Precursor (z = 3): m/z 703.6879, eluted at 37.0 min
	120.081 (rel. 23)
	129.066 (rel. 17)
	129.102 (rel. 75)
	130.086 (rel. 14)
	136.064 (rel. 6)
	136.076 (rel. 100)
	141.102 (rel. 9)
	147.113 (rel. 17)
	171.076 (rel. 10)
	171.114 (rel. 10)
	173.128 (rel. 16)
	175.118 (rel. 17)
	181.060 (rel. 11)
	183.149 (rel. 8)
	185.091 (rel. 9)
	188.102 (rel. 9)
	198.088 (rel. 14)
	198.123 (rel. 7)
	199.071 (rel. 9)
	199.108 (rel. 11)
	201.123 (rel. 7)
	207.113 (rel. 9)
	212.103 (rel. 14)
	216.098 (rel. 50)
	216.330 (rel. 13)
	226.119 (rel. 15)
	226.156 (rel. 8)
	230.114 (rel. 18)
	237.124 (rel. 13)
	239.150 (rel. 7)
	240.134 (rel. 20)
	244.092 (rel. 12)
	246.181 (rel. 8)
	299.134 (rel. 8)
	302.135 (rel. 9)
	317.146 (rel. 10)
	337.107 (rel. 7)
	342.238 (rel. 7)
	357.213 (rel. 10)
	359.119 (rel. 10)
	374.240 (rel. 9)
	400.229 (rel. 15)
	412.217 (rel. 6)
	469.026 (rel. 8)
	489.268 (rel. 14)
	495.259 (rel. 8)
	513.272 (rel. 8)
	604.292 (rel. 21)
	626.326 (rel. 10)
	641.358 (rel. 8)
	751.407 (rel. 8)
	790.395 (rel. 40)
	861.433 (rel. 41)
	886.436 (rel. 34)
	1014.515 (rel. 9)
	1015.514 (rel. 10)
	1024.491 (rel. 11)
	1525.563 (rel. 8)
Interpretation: TNTQKPTVNTYASVDDQVK (confidence 99%)
Mods: none
Error: +1.6 ppm
Explained intensity: 64%
Bond coverage: 10 of 18
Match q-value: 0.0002
Order not fixed by the main ion series: T1-N2, Q4-T10, S13-V14
Fragment assignments:
	120.081 (rel. 23) unknown
	129.066 (rel. 17) unknown
	129.102 (rel. 75) y1-H2O
	130.086 (rel. 14) y1-NH3
	136.064 (rel. 6) unknown
	136.076 (rel. 100) imm(Y)
	141.102 (rel. 9) unknown
	147.113 (rel. 17) y1
	171.076 (rel. 10) unknown
	171.114 (rel. 10) int PT-CO
	173.128 (rel. 16) int TV-CO
	175.118 (rel. 17) unknown
	181.060 (rel. 11) unknown
	183.149 (rel. 8) unknown
	185.091 (rel. 9) unknown
	188.102 (rel. 9) a2
	198.088 (rel. 14) b2-H2O
	198.123 (rel. 7) unknown
	199.071 (rel. 9) b2-NH3
	199.108 (rel. 11) int PT
	201.123 (rel. 7) int TV
	207.113 (rel. 9) unknown
	212.103 (rel. 14) int TQ-H2O
	216.098 (rel. 50) b2
	216.330 (rel. 13) unknown
	226.119 (rel. 15) unknown
	226.156 (rel. 8) int KP
	230.114 (rel. 18) int TQ
	237.124 (rel. 13) unknown
	239.150 (rel. 7) unknown
	240.134 (rel. 20) unknown
	244.092 (rel. 12) int DQ
	246.181 (rel. 8) y2
	299.134 (rel. 8) b3-H2O
	302.135 (rel. 9) int SVD
	317.146 (rel. 10) b3
	337.107 (rel. 7) unknown
	342.238 (rel. 7) unknown
	357.213 (rel. 10) y3-NH3
	359.119 (rel. 10) int DDQ
	374.240 (rel. 9) y3
	400.229 (rel. 15) unknown
	412.217 (rel. 6) int PTVN
	469.026 (rel. 8) unknown
	489.268 (rel. 14) y4
	495.259 (rel. 8) unknown
	513.272 (rel. 8) unknown
	604.292 (rel. 21) y5
	626.326 (rel. 10) unknown
	641.358 (rel. 8) unknown
	751.407 (rel. 8) unknown
	790.395 (rel. 40) y7
	861.433 (rel. 41) y8
	886.436 (rel. 34) unknown
	1014.515 (rel. 9) unknown
	1015.514 (rel. 10) unknown
	1024.491 (rel. 11) y9
	1525.563 (rel. 8) unknown

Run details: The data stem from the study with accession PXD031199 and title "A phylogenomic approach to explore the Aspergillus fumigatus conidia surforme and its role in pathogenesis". Proteolytic enzyme: trypsin. Recorded on Q Exactive HF.